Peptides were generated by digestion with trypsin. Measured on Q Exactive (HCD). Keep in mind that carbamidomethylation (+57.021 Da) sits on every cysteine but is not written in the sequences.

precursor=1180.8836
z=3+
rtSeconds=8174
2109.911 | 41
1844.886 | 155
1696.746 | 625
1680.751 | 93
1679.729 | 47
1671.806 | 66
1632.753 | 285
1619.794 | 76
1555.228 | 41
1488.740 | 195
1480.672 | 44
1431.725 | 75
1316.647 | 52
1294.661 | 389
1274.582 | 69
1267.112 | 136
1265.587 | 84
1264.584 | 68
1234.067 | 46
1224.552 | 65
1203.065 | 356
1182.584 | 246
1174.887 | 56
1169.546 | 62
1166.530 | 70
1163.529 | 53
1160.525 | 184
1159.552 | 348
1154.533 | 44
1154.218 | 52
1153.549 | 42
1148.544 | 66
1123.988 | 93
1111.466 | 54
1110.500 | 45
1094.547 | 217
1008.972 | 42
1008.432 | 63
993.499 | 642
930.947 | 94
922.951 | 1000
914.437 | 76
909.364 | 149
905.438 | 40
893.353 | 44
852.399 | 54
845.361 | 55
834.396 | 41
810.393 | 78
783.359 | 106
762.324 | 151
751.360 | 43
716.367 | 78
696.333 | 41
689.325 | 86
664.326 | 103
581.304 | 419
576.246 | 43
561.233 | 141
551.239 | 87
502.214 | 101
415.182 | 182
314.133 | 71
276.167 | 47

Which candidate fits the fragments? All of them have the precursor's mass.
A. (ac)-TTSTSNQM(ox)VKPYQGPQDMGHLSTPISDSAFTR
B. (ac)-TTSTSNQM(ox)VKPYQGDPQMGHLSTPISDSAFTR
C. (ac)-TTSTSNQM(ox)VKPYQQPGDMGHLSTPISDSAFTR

The answer is B.

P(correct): 99%
Assigned peaks: y2 = 276.167, b3-H2O = 314.133, b4-H2O = 415.182, b5-H2O = 502.214, int. PQMGH = 551.239, int. PYQGD = 561.233, y5 = 581.304, int. PQMGHL = 664.326, y6 = 696.333, y13^2+ = 716.367, b7 = 762.324, y7 = 783.359, y15^2+ = 810.393, b8-CH4SO = 845.361, b8 = 909.364, y17-NH3^2+ = 914.437, y17^2+ = 922.951, y9 = 993.499, b9 = 1008.432, y19^2+ = 1008.972, y10 = 1094.547, b20^2+ = 1123.988, y21^2+ = 1154.533, prec-CH4SO^3+ = 1159.552, prec-H2O^3+ = 1174.887, y22^2+ = 1203.065, b23-H2O^2+ = 1265.587, y23^2+ = 1267.112, b23^2+ = 1274.582, y12 = 1294.661, y24^2+ = 1316.647, y13 = 1431.725, b27^2+ = 1480.672, y14 = 1488.740, y15 = 1619.794, b15-CH4SO = 1632.753, b15-NH3 = 1679.729, b15 = 1696.746, y17 = 1844.886, b19 = 2109.911